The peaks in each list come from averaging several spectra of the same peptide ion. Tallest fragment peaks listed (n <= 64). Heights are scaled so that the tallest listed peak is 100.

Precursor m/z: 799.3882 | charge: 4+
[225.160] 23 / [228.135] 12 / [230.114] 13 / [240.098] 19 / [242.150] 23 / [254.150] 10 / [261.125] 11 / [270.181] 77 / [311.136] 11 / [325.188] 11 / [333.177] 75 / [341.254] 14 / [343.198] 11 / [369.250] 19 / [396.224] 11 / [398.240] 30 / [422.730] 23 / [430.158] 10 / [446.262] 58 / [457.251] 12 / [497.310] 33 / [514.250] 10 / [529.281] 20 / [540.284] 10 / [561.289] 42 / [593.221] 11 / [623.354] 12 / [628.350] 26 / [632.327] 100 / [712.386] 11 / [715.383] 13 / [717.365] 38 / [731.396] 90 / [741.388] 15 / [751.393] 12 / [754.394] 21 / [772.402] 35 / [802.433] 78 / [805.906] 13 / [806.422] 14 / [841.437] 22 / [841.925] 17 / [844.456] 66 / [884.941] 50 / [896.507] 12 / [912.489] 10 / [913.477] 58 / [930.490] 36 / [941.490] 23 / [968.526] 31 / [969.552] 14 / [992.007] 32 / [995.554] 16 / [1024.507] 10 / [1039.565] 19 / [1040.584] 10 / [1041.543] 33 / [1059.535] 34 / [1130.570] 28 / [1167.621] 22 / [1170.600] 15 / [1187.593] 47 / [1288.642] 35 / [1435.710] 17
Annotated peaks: 333.177 is y3 +N[+0.9840]AK | 446.262 is y4 +I | 561.289 is y5 +D | 632.327 is y6 +A | 731.396 is y7 +V | 802.433 is y8 +A | 930.490 is y9 +Q | 1059.535 is y10 +E | 1130.570 is y11 +A | 1187.593 is y12 +G | 1288.642 is y13 +T | 1435.710 is y14 +F | 270.181 is b3 +VAV | 369.250 is b4 +V | 497.310 is b6 +GA | 628.350 is b7 +M | 715.383 is b8 +S | 772.402 is b9 +G | 968.526 is b11 +PV | 1039.565 is b12 +A | 1167.621 is b13 +Q | 912.489 is y9-H2O | 754.394 is b9-H2O | 341.254 is a4 | 228.135 is VGA internal | 230.114 is TGA internal | 242.150 is AVA internal | 254.150 is GPV internal | 325.188 is GPVA internal | 396.224 is PVAQ internal | 430.158 is GDQE internal | 1040.584 is b12 M+1
First choice: VAVVGAMSGPVAQYGDQEFTGAEQAVADIN[+0.9840]AK - confident
Mods: deamidation on N30
Protein: Leu/Ile/Val-binding protein (livJ, P0AD96)
Protein's organism: Escherichia coli

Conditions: The biological source of the sample is Escherichia coli. The data were collected using HCD fragmentation.